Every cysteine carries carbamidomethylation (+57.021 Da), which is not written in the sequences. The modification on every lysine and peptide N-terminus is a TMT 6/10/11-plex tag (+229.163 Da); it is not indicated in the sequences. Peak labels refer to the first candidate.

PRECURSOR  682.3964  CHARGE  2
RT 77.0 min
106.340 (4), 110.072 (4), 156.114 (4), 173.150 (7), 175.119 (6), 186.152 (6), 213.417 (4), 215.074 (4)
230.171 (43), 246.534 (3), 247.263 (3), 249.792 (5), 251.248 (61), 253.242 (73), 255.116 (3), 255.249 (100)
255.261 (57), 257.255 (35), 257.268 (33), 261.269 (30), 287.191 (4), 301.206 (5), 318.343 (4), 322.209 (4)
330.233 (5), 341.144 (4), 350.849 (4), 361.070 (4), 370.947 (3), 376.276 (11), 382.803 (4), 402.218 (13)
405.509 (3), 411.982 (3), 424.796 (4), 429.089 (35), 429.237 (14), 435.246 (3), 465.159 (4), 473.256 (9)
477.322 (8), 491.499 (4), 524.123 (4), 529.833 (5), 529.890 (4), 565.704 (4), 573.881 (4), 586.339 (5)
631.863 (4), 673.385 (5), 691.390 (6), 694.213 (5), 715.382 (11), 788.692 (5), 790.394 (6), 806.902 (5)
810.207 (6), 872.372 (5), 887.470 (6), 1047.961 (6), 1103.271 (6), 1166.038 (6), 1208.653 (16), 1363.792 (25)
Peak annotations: 376.276 -> y1, 477.322 -> y2, 287.191 -> b1, 402.218 -> b2, 473.256 -> b3, 586.339 -> b4, 715.382 -> b5, 887.470 -> b7, 673.385 -> prec-H2O++, 230.171 -> tag ion
Ranking:
- GDALETATK	90%
Molecular formula: C53[13C]8H104N12[15N]2O20
Monoisotopic mass: 1362.7760 Da
Bonds covered: 7 of 8
Residues the ladder does not order: T6-A7

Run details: The biological source of the sample is Cyprinodon variegatus. Sample conditions: run type: fraction series; material: liver; sex: male; TMT mix: 5 ethinyl estradiol 100 ng/L pools and 5 solvent control (DMSO) pools; time: 7 days exposure. Enzyme used for proteolysis: trypsin. Measurements were performed with LTQ Orbitrap Elite as the instrument.